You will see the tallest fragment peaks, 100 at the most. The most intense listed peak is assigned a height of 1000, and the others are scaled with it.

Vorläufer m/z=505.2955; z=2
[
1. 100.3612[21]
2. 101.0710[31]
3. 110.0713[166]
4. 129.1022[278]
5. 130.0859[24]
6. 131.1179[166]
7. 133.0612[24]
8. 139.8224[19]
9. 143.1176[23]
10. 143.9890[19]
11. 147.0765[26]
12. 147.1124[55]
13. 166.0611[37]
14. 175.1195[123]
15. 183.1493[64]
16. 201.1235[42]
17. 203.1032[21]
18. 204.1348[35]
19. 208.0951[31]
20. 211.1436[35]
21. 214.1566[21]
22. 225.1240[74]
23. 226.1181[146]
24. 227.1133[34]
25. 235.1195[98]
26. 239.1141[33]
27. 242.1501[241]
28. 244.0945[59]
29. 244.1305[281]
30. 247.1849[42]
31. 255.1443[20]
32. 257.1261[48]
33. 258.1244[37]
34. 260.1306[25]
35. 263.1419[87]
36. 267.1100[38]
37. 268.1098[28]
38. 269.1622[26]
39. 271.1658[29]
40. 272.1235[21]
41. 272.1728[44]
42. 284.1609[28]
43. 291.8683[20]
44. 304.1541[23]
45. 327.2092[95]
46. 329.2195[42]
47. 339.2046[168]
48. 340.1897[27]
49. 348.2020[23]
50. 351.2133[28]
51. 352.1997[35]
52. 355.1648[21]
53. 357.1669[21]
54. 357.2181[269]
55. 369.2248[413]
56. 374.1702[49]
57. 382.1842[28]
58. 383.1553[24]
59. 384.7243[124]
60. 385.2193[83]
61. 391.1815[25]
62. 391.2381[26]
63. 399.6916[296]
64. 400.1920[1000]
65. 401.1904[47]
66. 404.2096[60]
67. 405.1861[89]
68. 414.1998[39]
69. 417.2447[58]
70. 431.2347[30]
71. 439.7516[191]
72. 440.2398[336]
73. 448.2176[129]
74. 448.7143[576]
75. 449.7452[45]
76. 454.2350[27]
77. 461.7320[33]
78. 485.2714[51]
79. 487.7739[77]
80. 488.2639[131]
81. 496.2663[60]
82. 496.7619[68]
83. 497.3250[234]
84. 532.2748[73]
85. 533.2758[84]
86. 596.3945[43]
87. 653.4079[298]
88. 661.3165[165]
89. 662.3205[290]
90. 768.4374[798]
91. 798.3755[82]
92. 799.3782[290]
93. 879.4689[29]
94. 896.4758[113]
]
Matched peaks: 175.1195 [y1 +R]; 272.1728 [y2 +P]; 369.2248 [y3 +P]; 497.3250 [y4 +K]; 596.3945 [y5 +V]; 653.4079 [y6 +G]; 327.2092 [y6++]; 768.4374 [y7 +D]; 384.7243 [y7++]; 242.1501 [b2 +IQ]; 414.1998 [b4 +DG]; 255.1443 [y2-NH3]; 351.2133 [y3-H2O]; 352.1997 [y3-NH3]; 879.4689 [y8-NH3]; 439.7516 [y8-H2O++]; 440.2398 [y8-NH3++]; 225.1240 [b2-NH3]; 214.1566 [a2]; 272.1235 [internal-DGV]; 101.0710 [Imm-Q]
Candidates, best first:
1) IQDGVKPPR | 0.99
Calculated monoisotopic mass: 1008.5716 Da; Mass error: +4.8 ppm; Matched intensity: 32%; Backbone bonds with an ion: 7 of 8; Neutral mass: 1008.576 Da; Specificity: one end was not made by the enzyme

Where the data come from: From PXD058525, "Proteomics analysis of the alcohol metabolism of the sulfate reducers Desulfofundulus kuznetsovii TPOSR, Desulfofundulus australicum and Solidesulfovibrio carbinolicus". Sample conditions: organism: Desulfofundulus kuznetsovii; strain: TPOSR; material: cells; genotype: wild type; treatment: electron donor: butanol; dose: 5 mM; medium: sulfate basal medium with cobalt and vitamin B12; time: mid-exponential phase; setting: 55 °C. Proteolytic enzyme: trypsin. Instrument: Orbitrap Exploris 480 (fragmentation by HCD).